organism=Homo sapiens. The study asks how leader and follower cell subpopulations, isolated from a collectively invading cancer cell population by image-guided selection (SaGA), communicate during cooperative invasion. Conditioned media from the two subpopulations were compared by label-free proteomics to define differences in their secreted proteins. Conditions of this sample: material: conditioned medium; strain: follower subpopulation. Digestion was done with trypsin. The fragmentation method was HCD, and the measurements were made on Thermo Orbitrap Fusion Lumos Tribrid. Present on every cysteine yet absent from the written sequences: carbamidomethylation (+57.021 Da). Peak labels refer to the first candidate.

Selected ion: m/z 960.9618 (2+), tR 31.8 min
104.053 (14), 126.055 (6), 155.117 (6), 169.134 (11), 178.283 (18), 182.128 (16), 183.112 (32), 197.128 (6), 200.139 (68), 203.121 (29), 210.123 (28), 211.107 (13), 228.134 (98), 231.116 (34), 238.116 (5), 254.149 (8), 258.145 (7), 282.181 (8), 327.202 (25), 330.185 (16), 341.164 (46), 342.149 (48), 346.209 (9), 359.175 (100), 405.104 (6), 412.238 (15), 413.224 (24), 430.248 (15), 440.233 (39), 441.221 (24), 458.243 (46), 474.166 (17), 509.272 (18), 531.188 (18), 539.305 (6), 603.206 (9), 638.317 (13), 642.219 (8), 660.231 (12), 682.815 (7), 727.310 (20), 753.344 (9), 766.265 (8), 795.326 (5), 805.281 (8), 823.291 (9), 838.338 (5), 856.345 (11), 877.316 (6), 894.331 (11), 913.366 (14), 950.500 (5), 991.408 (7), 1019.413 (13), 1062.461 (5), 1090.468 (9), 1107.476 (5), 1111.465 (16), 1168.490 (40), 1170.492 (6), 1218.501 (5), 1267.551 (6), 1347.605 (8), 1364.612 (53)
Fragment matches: immonium M at 104.05; int(VP-CO) at 169.13; int(VP) at 197.13; a2 at 200.14; int(VM-CO) at 203.12; b2-H2O at 210.12; b2-NH3 at 211.11; b2 at 228.13; int(VM) at 231.12; int(PVG) at 254.15; y2-NH3 at 258.15; int(VMV) at 330.19; b3-H2O at 341.16; b3-NH3 at 342.15; y3 at 346.21; b3 at 359.18; int(CDE) at 405.10; a4 at 430.25; b4-H2O at 440.23; b4-NH3 at 441.22; b4 at 458.24; int(PTCD) at 474.17; y4 at 509.27; b5-H2O at 539.31; int(PTCDE) at 603.21; y5 at 638.32; y12^2 at 682.82; y6 at 753.34; y7 at 913.37; y9 at 1111.47; y10 at 1168.49; y11 at 1267.55; y12-NH3 at 1347.61; y12 at 1364.61
Peptide call: QVMVVPVGPTCDEYAQK
ID confidence: 0.99
Lower-ranked matches: none
Mods: only the fixed ones | Formula: C83H133N21O27S2 | Calculated monoisotopic mass: 1919.9121 Da | Precursor mass error: -1.6 ppm | Bonds covered: 12 of 16 | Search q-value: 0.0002 | Protein: Threonine--tRNA ligase 1, cytoplasmic (TARS1, P26639) | Neutral mass: 1919.909 Da